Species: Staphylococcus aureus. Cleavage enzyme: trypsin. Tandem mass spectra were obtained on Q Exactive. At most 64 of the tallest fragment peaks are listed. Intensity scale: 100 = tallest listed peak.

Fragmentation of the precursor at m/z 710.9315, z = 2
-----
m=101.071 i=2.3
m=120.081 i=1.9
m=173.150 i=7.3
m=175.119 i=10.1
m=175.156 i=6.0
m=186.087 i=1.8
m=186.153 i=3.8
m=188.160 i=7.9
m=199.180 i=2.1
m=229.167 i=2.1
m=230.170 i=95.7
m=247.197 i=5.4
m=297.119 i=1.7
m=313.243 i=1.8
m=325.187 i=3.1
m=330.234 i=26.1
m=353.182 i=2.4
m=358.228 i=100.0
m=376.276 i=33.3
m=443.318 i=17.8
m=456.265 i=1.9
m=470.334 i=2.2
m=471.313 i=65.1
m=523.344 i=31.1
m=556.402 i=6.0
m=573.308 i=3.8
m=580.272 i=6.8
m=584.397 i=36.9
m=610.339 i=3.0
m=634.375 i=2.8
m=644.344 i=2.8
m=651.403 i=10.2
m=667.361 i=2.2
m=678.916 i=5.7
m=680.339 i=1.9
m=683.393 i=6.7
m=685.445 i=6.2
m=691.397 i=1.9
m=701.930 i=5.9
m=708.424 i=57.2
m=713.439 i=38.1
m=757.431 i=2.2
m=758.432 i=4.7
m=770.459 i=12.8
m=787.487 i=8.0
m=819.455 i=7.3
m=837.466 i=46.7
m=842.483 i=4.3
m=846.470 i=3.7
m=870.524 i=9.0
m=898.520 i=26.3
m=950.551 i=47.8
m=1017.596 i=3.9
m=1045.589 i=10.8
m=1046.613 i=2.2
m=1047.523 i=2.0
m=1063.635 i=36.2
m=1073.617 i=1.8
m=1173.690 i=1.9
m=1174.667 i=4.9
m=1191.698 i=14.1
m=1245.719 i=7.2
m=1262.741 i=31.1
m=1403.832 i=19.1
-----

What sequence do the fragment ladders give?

The neutral mass is 1419.848 Da for the 2+ precursor at m/z 710.9315.

y series, C-terminal residue first, counted from water plus a proton (19.018):
y1 376.276: +357.258 = K(+229.16)
y2 523.344: +147.068 = F
y3 651.403: +128.059 = Q
y4 708.424: +57.021 = G
y5 837.466: +129.042 = E
y6 950.551: +113.085 = L/I
y7 1063.635: +113.084 = L/I
Last y ion to MH+: 357.22 = Q with the terminal +229.16

b-ion series, N-terminus onward, starting at 1.007 (a proton):
b1 358.228: +357.221 = Q with the terminal +229.16
b2 471.313: +113.085 = L/I
b3 584.397: +113.084 = L/I
b4 713.439: +129.042 = E
b5 770.459: +57.020 = G
b6 898.520: +128.061 = Q
b7 1045.589: +147.069 = F
Last b -> MH+ - H2O (whole peptide): 357.26 = K(+229.16)

The peptide matched here is [TMT6plex]-QIIEGQFK[TMT6plex]; its mass is calculated as 1419.849 Da. These steps cannot tell L from I.

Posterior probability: 0.99
Peaks accounted for:
101.071 imm(Q)
120.081 imm(F)
186.087 GQ internal
230.170 tag ion
330.234 a1
358.228 b1
376.276 y1
443.318 a2
471.313 b2
523.344 y2
556.402 a3
584.397 b3
634.375 y3-NH3
651.403 y3
685.445 a4
691.397 y4-NH3
701.930 precursor-H2O++
708.424 y4
713.439 b4
770.459 b5
819.455 y5-H2O
837.466 y5
870.524 a6
898.520 b6
950.551 y6
1017.596 a7
1045.589 b7
1046.613 y7-NH3
1063.635 y7